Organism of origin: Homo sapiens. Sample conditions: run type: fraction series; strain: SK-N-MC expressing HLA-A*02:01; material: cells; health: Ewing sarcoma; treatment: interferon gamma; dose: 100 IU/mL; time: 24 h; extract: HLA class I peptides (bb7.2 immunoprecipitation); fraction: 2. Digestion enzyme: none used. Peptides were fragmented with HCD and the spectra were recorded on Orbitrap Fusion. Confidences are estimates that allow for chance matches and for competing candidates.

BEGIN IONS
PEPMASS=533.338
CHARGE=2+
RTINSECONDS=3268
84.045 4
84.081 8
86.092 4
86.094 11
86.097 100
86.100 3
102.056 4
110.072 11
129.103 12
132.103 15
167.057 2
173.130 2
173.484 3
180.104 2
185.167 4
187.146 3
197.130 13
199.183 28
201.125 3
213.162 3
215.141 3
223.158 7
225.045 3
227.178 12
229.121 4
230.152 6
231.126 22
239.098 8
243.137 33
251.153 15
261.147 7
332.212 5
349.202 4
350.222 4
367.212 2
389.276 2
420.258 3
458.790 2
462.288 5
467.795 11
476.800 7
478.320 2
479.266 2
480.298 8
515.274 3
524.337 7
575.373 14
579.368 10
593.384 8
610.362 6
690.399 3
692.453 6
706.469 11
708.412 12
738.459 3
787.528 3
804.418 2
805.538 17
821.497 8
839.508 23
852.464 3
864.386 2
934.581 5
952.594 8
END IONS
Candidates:
1. ILTKHLVEL (prob. 99%)
Modified residues: none
Elemental formula: C50H88N12O13
Calculated mass: 1064.6594 Da
Intensity explained: 78%
Order not shown by the fragments: none
Assigned peaks: 132.103 (y1); 261.147 (y2); 610.362 (y5); 738.459 (y6); 839.508 (y7); 420.258 (y7++); 952.594 (y8); 476.800 (y8++); 227.178 (b2); 593.384 (b5); 706.469 (b6); 805.538 (b7); 934.581 (b8); 467.795 (b8++); 243.137 (y2-H2O); 821.497 (y7-H2O); 575.373 (b5-H2O); 787.528 (b7-H2O); 458.790 (b8-H2O++); 199.183 (a2); 524.337 (parent-H2O++); 185.167 (internal LV-CO); 187.146 (internal LT-CO); 197.130 (internal LT-H2O); 201.125 (internal VE-CO); 213.162 (internal LV); 215.141 (internal LT); 223.158 (internal HL-CO); 229.121 (internal VE); 230.152 (internal TK); 251.153 (internal HL); 349.202 (internal TKH-H2O); 350.222 (internal HLV); 367.212 (internal TKH); 478.320 (internal KHLV); 479.266 (internal HLVE); 480.298 (internal LTKH); 84.045 (immonium E-H2O); 84.081 (immonium K-NH3); 86.097 (immonium L/I); 102.056 (immonium E); 110.072 (immonium H)